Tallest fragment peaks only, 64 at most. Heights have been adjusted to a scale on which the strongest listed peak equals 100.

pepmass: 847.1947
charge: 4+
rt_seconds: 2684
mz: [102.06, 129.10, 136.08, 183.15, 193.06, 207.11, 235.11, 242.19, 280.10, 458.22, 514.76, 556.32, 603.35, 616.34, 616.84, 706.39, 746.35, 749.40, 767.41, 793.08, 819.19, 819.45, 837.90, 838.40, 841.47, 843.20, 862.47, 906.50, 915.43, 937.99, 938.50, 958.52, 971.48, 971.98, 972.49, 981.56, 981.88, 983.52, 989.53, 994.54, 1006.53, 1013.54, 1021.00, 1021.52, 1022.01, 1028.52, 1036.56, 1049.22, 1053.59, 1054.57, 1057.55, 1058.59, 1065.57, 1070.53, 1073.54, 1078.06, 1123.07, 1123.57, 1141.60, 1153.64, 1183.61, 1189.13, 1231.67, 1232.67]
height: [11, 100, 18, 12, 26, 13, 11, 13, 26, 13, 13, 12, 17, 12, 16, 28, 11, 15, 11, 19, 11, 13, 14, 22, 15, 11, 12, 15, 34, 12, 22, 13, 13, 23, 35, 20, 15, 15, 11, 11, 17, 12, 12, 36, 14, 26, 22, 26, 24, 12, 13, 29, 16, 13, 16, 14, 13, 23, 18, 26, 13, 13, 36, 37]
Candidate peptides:
1. VGRGFATGDENKVPDMPIGVIPIDSIFSPVTR isolated at M+1 | unlikely
2. VGR[+0.9840]GFATGDENKVPDMPIGVIPIDSIFSPVTR | unlikely
3. VGRGFATGDEN[+0.9840]KVPDMPIGVIPIDSIFSPVTR | unlikely
Neutral mass: 3384.750 Da (M+1 peak)
Fragment matches for the leading candidate:
706.39  y6
906.50  y8
1021.52  y9
1231.67  y11
616.34  y11²⁺
837.90  b16²⁺
971.48  b19²⁺
1021.00  b20²⁺
129.10  a2
102.06  immonium E
838.40  b16²⁺ M+1
971.98  b19²⁺ M+1
972.49  b19²⁺ M+2
1232.67  y11 M+1

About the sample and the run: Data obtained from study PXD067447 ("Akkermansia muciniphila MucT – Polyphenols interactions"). Species: Akkermansia muciniphila ATCC BAA-835. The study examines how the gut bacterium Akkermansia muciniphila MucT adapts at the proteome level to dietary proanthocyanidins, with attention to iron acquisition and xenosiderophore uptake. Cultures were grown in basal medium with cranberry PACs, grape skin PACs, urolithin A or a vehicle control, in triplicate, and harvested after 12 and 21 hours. Protease used: trypsin. Fragment spectra were generated by HCD and measured on Orbitrap Exploris 480.